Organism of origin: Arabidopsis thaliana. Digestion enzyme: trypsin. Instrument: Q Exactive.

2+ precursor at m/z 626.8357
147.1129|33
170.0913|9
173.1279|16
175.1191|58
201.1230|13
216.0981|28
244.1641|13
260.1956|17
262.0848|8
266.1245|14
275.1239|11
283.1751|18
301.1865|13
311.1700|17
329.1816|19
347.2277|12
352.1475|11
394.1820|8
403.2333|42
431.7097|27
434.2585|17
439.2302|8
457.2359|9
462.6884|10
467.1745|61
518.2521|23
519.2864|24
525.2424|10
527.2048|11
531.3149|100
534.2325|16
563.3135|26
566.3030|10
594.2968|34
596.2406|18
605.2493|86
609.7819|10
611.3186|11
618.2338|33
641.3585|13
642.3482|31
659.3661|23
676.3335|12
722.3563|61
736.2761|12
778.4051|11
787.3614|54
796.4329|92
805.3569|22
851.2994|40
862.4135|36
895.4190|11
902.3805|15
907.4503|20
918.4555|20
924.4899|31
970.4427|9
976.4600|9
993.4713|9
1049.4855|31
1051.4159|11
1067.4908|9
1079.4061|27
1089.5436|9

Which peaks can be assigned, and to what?
147.11 -> y1, 173.13 -> int. SL-28, 201.12 -> int. SL, 216.10 -> b3, 260.20 -> y2, 266.12 -> int. QH, 301.19 -> a4, 311.17 -> b4-18, 329.18 -> b4, 347.23 -> y3, 394.18 -> int. QHQ, 434.26 -> y4, 439.23 -> b5-18, 457.24 -> b5, 519.29 -> y9^2, 531.31 -> y5, 566.30 -> a6, 594.30 -> b6, 641.36 -> y6-18, 642.35 -> y6-17, 659.37 -> y6, 722.36 -> b7, 778.41 -> y7-18, 796.43 -> y7, 907.45 -> y8-17, 924.49 -> y8, 976.46 -> b10-17, 993.47 -> b10, 1089.54 -> b11-17

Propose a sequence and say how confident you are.
GGTLQHQPSSLK
Reliability: firm, 99%

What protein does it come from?
(thale cress) hypothetical protein (AT9943_LOCUS3398, A0A7G2DWB9), residues 380 to 391; the same sequence is also encoded elsewhere (other genes: 3).

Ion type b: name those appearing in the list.
b3, b4, b5, b6, b7 and b10.

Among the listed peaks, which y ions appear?
y1, y2, y3, y4, y5, y6, y7, y8 and y9.

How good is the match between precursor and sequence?
The calculated value is m/z 626.8359, and the resulting error is -0.2 ppm.